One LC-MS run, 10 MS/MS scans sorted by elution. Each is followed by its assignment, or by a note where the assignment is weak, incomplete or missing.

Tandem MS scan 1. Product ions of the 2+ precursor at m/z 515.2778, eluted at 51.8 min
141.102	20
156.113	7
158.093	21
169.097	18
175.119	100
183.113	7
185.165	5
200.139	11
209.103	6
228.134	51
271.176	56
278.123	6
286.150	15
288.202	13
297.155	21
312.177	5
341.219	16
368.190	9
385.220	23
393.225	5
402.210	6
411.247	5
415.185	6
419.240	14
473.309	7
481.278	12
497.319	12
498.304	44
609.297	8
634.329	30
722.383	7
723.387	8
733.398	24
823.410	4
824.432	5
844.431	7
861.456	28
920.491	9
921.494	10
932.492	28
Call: not identified

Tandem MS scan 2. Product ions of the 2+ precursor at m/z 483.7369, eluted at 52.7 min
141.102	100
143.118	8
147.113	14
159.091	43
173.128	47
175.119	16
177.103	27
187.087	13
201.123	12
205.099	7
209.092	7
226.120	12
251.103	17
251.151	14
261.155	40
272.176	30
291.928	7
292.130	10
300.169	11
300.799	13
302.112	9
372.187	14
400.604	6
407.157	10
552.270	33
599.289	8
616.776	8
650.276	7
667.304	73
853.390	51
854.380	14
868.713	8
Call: IWDYQNK
Estimated probability: 0.90
Competing matches: none
Modified residues: none
Order not fixed by the main ion series: Y4-Q5
Ions assigned: 147.113: y1, 159.091: immonium W, 261.155: y2, 272.176: a2, 292.130: internal-YQ, 300.169: b2, 302.112: internal-WD, 372.187: y3-NH3, 407.157: internal-DYQ, 552.270: y4, 650.276: y5-NH3, 667.304: y5, 853.390: y6

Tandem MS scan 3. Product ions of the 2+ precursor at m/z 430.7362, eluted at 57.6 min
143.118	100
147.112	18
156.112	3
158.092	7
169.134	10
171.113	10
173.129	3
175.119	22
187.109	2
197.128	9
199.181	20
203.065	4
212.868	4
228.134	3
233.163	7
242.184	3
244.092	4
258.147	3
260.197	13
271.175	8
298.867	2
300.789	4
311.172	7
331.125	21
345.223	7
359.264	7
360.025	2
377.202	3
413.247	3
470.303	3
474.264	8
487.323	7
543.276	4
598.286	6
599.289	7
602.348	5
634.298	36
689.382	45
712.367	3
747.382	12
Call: LLC[Carbamidomethyl]EGLR
Estimated probability: 0.95
Competing matches: none
Modified residues: carbamidomethylation on C3
Order not fixed by the main ion series: G5-L6
Ions assigned: 158.092: y1-NH3, 175.119: y1, 199.181: a2, 271.175: y2-NH3, 345.223: y3, 474.264: y4, 634.298: y5, 747.382: y6

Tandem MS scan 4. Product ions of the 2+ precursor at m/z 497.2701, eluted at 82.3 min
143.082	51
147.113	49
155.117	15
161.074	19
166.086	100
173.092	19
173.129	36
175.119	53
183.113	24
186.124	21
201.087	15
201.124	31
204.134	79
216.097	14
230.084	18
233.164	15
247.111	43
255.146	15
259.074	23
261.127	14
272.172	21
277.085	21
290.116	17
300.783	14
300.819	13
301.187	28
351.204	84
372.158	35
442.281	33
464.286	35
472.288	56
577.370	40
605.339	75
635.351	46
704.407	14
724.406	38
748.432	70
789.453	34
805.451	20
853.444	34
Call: no reliable match
Several fragments fit a peptide of similar m/z: AAEM[Oxidation]LLFGK, 2+, precursor 498.27. Ions: 143.082: b2, 147.113: y1, 204.134: y2, 351.204: y3, 464.286: y4, 577.370: y5, 724.406: y6, 853.444: y7

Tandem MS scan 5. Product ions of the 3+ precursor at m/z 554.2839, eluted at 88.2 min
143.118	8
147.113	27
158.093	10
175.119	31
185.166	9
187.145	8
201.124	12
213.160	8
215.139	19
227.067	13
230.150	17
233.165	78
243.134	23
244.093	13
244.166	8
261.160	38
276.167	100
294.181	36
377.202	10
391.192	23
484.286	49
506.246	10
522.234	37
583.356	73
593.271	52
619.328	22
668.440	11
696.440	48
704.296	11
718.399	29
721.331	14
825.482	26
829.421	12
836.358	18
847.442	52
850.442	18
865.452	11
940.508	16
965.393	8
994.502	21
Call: no peptide assigned

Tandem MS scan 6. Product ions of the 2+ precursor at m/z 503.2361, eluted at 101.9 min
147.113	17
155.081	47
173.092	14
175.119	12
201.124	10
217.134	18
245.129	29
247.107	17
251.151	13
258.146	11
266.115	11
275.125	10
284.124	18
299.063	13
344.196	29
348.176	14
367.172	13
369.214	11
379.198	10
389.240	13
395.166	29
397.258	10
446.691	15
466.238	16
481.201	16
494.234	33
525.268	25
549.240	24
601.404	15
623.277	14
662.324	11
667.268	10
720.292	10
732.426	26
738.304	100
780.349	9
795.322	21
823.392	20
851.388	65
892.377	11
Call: no reliable match

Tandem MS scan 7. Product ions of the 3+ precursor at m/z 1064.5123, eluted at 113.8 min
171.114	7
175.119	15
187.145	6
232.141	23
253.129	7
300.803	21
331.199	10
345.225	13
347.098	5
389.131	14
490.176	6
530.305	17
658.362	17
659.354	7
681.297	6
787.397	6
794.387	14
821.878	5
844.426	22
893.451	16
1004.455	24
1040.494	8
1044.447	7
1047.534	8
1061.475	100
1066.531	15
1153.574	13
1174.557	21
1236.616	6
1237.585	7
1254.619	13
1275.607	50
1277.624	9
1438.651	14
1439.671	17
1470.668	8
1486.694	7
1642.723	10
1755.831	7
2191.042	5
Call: no reliable match

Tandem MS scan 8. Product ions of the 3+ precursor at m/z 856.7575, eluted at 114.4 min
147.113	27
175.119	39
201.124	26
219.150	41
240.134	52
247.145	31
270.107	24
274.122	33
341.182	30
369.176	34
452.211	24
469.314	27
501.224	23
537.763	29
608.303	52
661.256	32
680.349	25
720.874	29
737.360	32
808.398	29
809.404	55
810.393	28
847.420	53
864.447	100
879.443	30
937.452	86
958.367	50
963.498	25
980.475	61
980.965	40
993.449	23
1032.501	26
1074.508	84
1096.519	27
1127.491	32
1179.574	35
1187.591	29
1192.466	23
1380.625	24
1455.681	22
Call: not identified

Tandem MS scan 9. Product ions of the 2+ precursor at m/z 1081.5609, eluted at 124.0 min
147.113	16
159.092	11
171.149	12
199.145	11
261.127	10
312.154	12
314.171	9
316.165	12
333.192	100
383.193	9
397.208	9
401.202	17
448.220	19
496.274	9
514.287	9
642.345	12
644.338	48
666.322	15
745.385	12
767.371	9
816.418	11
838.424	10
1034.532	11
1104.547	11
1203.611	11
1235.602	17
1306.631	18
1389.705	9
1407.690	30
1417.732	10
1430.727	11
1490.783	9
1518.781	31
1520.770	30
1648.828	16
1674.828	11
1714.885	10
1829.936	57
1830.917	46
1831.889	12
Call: unknown

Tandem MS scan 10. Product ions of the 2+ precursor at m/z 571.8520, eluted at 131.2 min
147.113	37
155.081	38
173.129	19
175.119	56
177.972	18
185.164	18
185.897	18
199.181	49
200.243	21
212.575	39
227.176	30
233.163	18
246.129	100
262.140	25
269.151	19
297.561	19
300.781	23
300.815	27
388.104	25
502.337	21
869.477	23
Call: no confident match

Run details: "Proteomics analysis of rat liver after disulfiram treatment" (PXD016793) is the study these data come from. Derived from Rattus norvegicus. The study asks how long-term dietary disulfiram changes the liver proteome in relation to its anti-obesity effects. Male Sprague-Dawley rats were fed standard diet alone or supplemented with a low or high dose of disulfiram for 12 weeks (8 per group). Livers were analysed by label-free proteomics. Sample conditions: strain: Sprague-Dawley; material: liver; treatment: disulfiram; dose: 100 mg/kg body weight; medium: standard diet; time: 12 weeks. Enzyme used for proteolysis: trypsin. Acquisition: HCD on Q Exactive.